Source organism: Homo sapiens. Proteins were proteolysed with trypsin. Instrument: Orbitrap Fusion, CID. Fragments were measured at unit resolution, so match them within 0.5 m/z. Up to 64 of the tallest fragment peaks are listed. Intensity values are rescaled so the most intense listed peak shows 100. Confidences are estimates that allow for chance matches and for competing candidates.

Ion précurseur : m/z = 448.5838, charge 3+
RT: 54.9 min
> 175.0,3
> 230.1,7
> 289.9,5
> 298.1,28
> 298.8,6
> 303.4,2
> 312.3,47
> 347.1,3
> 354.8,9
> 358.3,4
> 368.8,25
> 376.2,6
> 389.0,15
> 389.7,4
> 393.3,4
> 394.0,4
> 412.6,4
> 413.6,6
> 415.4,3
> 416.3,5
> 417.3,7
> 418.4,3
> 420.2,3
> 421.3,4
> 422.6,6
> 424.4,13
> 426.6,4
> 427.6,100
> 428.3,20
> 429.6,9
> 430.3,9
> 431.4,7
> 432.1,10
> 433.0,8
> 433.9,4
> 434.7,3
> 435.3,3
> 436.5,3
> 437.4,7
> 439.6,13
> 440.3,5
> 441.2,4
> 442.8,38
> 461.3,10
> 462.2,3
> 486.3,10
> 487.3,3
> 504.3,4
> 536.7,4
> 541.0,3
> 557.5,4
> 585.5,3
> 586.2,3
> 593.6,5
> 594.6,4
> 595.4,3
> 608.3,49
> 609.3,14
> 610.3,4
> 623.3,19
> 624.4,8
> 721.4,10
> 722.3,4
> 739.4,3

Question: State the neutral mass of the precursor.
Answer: The expression (m/z − 1.00728) × 3 evaluates to 1342.730 Da.

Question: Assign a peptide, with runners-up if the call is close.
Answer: (+229.16)-QQHIFNTAR (99%)

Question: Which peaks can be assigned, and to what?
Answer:
608.3  y5
312.3  b3++
368.8  b4++
623.3  b3
609.3  y5 iso1
486.3  b2
461.3  y4
721.4  y6
429.6  y7++
624.4  b3 iso1
722.3  y6 iso1
358.3  b1
487.3  b2 iso1
462.2  y4 iso1
175.0  y1

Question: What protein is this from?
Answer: WD repeat-containing protein 62 (WDR62, O43379), residues 103 to 111.

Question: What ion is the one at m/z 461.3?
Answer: The peak at m/z 461.3 belongs to y4, i.e. the last 4 residues (NTAR), charge 1+.

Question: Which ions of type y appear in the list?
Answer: y1, y4, y5, y6 and y7.

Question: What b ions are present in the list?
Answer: b1, b2, b3 and b4.